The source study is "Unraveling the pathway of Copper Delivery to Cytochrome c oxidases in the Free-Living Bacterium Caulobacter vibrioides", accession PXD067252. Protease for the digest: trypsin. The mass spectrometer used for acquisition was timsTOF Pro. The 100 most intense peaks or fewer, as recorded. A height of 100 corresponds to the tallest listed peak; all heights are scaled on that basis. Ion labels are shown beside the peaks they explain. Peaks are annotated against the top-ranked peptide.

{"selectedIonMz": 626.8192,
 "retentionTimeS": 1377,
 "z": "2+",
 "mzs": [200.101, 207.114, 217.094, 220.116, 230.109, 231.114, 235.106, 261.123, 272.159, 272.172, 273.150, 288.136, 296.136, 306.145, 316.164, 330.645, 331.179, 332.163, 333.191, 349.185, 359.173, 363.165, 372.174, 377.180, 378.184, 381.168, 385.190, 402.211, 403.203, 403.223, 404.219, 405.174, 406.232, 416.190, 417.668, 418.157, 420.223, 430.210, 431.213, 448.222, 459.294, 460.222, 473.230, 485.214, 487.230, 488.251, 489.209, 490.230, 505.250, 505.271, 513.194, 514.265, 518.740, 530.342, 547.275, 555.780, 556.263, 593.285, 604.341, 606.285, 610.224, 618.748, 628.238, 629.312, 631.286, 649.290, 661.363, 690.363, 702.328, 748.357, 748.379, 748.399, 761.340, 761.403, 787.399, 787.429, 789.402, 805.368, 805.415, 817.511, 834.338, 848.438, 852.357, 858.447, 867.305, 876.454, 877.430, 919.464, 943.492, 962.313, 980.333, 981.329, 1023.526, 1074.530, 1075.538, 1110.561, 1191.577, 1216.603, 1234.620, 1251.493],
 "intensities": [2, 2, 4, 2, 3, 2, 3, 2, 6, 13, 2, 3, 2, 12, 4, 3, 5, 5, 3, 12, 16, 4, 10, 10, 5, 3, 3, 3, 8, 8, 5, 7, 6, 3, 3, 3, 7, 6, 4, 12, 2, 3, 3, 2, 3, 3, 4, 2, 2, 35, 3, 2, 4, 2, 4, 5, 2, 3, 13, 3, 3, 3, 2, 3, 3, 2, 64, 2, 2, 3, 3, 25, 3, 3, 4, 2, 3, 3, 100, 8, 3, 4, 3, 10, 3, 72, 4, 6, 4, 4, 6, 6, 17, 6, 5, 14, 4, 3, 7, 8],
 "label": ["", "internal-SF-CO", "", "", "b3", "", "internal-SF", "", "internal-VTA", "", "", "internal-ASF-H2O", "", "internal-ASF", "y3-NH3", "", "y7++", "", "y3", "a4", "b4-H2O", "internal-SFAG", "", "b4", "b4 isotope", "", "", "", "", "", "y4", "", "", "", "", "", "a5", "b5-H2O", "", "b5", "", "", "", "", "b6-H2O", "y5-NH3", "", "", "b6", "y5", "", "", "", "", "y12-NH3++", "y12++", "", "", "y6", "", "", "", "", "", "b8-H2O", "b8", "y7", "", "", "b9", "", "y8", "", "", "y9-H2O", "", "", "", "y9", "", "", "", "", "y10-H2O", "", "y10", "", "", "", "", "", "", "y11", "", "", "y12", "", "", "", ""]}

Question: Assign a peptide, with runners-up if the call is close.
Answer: AASFAGSGVTASAR [near certain]

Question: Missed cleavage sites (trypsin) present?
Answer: Count: 0.